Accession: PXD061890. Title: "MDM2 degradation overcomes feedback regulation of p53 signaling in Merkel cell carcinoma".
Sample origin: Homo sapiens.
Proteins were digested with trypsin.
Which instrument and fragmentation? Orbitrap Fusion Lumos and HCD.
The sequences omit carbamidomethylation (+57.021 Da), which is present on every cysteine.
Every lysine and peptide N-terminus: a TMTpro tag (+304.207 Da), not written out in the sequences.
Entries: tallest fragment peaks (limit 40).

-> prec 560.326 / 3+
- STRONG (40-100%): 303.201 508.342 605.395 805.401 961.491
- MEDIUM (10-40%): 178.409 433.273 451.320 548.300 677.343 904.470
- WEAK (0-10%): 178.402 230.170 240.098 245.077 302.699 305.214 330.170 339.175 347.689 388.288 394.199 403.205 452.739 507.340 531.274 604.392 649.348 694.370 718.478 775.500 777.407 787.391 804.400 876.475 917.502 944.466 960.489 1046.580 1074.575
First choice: QDEQVGLPGK, very high, 99%
Modifications: only the fixed ones; Calculated monoisotopic mass: 1677.9547 Da; Explained intensity: 88%; Cleavages seen: 9 of 9; Species: Homo sapiens; Precursor neutral mass: 1677.956 Da
Annotation: 451.320 y1 +K; 508.342 y2 +G; 605.395 y3 +P; 303.201 y3++; 718.478 y4 +L; 775.500 y5 +G; 433.273 b1 +Q; 548.300 b2 +D; 677.343 b3 +E; 805.401 b4 +Q; 904.470 b5 +V; 961.491 b6 +G; 1074.575 b7 +L; 531.274 b2-NH3; 787.391 b4-H2O; 944.466 b6-NH3; 649.348 a3; 777.407 a4; 876.475 a5; 1046.580 a7; 245.077 internal DE; 305.214 tag ion